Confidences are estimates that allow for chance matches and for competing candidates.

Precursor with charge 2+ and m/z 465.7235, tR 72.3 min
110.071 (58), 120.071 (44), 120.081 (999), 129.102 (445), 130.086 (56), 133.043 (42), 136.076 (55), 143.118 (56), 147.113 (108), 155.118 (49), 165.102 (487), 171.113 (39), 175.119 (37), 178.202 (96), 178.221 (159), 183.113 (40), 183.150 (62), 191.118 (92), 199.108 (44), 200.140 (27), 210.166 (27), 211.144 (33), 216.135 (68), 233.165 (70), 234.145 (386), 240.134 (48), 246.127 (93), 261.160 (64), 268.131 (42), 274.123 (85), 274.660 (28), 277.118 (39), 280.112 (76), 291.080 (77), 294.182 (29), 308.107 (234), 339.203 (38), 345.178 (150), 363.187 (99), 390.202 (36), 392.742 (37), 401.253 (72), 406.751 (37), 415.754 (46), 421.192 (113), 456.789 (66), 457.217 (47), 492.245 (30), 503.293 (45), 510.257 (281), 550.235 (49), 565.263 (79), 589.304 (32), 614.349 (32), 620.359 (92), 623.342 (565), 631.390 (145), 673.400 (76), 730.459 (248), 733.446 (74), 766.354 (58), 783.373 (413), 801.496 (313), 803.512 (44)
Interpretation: FC[Carbamidomethyl]LFESK
Estimated probability: 0.99
PTMs: carbamidomethylation on C2
Error: +0.8 ppm
Cleavage: one end was not made by the enzyme
Residues the ladder does not order: none
What each peak is:
110.071 58 ?
120.071 44 ?
120.081 999 imm(F)
129.102 445 y1-H2O
130.086 56 y1-NH3
133.043 42 imm(C(cam))
136.076 55 ?
143.118 56 ?
147.113 108 y1
155.118 49 ?
165.102 487 ?
171.113 39 ?
175.119 37 ?
178.202 96 ?
178.221 159 ?
183.113 40 ?
183.150 62 ?
191.118 92 ?
199.108 44 ?
200.140 27 ?
210.166 27 ?
211.144 33 ?
216.135 68 y2-H2O
233.165 70 internal-LF-CO
234.145 386 y2
240.134 48 ?
246.127 93 internal-C[Carbamidomethyl]L-CO
261.160 64 internal-LF
268.131 42 ?
274.123 85 internal-C[Carbamidomethyl]L
274.660 28 ?
277.118 39 internal-FE
280.112 76 a2
291.080 77 ?
294.182 29 ?
308.107 234 b2
339.203 38 ?
345.178 150 y3-H2O
363.187 99 y3
390.202 36 internal-LFE
392.742 37 ?
401.253 72 ?
406.751 37 ?
415.754 46 ?
421.192 113 b3
456.789 66 ?
457.217 47 ?
492.245 30 y4-H2O
503.293 45 ?
510.257 281 y4
550.235 49 internal-C[Carbamidomethyl]LFE
565.263 79 ?
589.304 32 ?
614.349 32 ?
620.359 92 ?
623.342 565 y5
631.390 145 ?
673.400 76 ?
730.459 248 ?
733.446 74 ?
766.354 58 y6-NH3
783.373 413 y6
801.496 313 ?
803.512 44 ?

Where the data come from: Species sampled: Macaca mulatta. Conditions of this sample: material: depleted plasma; health: cortical injury of primary motor cortex; time: 14 days after injury (before second infusion). Peptides were generated by digestion with trypsin. Acquisition: HCD on Orbitrap Fusion Lumos.